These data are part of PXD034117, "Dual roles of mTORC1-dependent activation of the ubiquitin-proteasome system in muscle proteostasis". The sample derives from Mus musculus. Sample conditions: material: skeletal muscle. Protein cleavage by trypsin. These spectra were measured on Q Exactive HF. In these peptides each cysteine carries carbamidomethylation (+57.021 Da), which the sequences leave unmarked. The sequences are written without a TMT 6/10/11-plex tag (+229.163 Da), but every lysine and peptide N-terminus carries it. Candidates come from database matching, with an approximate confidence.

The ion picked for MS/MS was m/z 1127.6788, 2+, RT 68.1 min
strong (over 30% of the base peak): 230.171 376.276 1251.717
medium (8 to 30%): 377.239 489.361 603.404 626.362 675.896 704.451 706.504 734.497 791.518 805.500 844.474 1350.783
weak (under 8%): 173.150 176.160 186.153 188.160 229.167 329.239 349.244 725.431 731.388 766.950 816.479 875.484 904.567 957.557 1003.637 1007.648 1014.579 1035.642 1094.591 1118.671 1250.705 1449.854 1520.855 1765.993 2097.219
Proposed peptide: FKGPFTDVVTTNLK, 99%
Molecular formula: C97[13C]12H175N20[15N]3O27 | Calculated mass: 2253.3341 Da | Error: +3.9 ppm | Bond coverage: 12 of 13 | Taxon: Mus musculus | Residues the ladder does not order: P4-F5
Ions assigned: 230.171 = tag ion | 349.244 = a(1) | 376.276 = y(1) | 377.239 = b(1) | 489.361 = y(2) | 603.404 = y(3) | 626.362 = b(7) 2+ | 675.896 = b(8) 2+ | 704.451 = y(4) | 706.504 = a(2) | 725.431 = b(9) 2+ | 734.497 = b(2) | 766.950 = b(10)-H2O 2+ | 791.518 = b(3) | 805.500 = y(5) | 904.567 = y(6) | 1003.637 = y(7) | 1007.648 = a(5) | 1035.642 = b(5) | 1118.671 = y(8) | 1251.717 = b(7) | 1350.783 = b(8) | 1449.854 = b(9) | 1520.855 = y(12) | 1765.993 = b(12)